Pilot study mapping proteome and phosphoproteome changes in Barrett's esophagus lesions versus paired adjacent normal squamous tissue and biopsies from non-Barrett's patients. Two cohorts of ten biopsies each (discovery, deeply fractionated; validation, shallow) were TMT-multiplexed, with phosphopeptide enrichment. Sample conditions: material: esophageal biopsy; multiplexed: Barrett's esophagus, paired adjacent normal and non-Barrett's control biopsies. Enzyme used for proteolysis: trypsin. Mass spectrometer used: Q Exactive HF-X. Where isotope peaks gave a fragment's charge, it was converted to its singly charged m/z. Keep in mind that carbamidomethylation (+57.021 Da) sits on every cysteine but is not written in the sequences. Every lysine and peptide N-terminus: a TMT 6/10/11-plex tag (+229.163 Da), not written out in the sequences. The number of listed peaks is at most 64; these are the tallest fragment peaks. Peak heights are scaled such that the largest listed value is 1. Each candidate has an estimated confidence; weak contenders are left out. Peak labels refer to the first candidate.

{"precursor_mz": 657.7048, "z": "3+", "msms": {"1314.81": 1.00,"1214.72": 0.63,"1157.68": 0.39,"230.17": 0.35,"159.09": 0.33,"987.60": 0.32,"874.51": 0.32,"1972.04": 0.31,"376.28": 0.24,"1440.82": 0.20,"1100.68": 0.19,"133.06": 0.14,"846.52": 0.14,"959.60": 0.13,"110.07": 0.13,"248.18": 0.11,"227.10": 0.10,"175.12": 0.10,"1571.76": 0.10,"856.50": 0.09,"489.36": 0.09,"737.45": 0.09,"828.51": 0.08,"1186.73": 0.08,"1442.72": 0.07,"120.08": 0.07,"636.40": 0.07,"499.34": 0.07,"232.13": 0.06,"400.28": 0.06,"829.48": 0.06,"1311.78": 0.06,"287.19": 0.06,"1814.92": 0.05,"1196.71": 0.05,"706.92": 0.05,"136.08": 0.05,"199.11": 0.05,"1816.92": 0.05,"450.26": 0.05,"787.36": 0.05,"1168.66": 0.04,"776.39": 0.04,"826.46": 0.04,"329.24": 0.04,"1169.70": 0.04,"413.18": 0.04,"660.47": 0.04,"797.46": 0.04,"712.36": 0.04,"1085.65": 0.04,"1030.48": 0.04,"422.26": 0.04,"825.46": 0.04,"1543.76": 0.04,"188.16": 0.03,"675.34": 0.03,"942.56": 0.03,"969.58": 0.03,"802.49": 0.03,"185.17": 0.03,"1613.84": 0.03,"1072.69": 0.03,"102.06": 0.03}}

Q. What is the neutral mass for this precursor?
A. 1970.093 Da, obtained as 3 × (m/z − 1.00728).

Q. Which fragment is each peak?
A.
133.06,y1 +N
232.13,y2 +V
400.28,b2 +AV
499.34,b3 +V
636.40,b4 +H
737.45,b5 +T
874.51,b6 +H
987.60,b7 +L
1100.68,b8 +L
1214.72,b9 +N
1311.78,b10 +P
1440.82,b11 +E
856.50,b6-H2O
969.58,b7-H2O
1196.71,b9-H2O
846.52,a6
959.60,a7
1072.69,a8
1186.73,a9
413.18,int PEW
102.06,E immonium
110.07,H immonium
159.09,W immonium
230.17,whole tag

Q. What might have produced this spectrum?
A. AVVHTHLLNPEWLVN [almost certain]

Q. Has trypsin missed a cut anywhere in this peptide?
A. The peptide contains none.

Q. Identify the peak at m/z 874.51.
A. The peak at m/z 874.51 comes from b6, that is, the first 6 residues (AVVHTH), charge 1+.

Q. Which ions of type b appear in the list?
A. b2, b3, b4, b5, b6, b7, b8, b9, b10 and b11.